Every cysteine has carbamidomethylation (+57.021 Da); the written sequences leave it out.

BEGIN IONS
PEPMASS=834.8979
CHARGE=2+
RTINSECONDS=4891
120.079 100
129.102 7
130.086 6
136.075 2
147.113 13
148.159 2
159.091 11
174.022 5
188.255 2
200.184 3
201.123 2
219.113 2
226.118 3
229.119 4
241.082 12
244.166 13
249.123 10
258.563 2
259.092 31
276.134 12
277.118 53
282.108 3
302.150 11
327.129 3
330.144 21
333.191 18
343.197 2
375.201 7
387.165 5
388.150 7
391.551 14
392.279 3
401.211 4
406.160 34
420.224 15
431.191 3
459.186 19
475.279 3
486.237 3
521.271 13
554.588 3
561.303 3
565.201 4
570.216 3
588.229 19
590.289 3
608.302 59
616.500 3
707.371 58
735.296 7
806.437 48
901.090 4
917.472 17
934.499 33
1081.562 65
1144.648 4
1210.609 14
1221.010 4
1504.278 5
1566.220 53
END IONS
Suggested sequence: (pyro)-QAFEEFQVVSTSWK (confidence 99%)
Monoisotopic mass: 1667.7831 Da
Intensity explained: 82%
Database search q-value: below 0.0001
Organism: Schistosoma mansoni
Precursor neutral mass: 1667.781 Da
Stretches of unproven order: Q1-F3
What each peak is: {"imm(F)": 120.079, "y1-H2O": 129.102, "y1-NH3": 130.086, "y1": 147.113, "imm(W)": 159.091, "int AF": 219.113, "int EE-H2O": 241.082, "int FE-CO": 249.123, "int EE": 259.092, "int FQ": 276.134, "int FE": 277.118, "a3": 302.150, "b3": 330.144, "y2": 333.191, "int FQV": 375.201, "int FEE-H2O": 388.150, "int FEE": 406.160, "y3": 420.224, "a4": 431.191, "b4": 459.186, "y4": 521.271, "b5-H2O": 570.216, "b5": 588.229, "y5-H2O": 590.289, "y5": 608.302, "y6": 707.371, "b6": 735.296, "y7": 806.437, "y8-NH3": 917.472, "y8": 934.499, "y9": 1081.562, "y10": 1210.609}

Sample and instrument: Sampled organism(s): Schistosoma mansoni. Sample conditions: material: esophageal fragment of adult worm; time: adult, 45 days after mouse infection. Cleaved with trypsin. Tandem mass spectra were obtained on Q Exactive HF.